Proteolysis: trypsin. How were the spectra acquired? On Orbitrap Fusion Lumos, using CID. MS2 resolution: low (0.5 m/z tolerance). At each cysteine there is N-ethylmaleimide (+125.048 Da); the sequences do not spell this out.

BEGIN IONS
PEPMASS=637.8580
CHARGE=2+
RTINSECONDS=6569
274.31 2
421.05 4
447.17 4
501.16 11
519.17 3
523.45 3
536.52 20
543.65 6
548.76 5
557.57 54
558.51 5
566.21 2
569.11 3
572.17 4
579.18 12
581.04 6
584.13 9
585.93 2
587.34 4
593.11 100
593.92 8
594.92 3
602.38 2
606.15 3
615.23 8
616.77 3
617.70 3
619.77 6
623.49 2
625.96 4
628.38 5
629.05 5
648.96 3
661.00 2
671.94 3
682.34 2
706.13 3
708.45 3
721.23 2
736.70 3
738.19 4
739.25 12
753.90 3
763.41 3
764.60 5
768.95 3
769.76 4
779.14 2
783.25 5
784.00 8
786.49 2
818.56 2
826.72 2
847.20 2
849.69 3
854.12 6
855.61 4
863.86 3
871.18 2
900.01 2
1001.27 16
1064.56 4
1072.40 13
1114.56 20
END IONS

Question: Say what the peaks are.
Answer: {"y4": 421.05, "b9++": 501.16, "b10++": 557.57, "b5": 569.11, "b11-H2O++": 584.13, "b11++": 593.11, "y7": 706.13, "b7-H2O": 721.23, "b7": 739.25, "b9": 1001.27, "b10": 1114.56}

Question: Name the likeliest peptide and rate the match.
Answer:
1) RIADLGIDFLAA (almost certain, 99%)

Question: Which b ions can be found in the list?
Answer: b5, b7, b9, b10 and b11.

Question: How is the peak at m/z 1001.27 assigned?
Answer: What appears at m/z 1001.27 is b9, namely the first 9 residues (RIADLGIDF), charge 1+.

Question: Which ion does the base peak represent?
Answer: For m/z 593.11, the assignment is b11++: the first 11 residues (RIADLGIDFLA), charge 2+.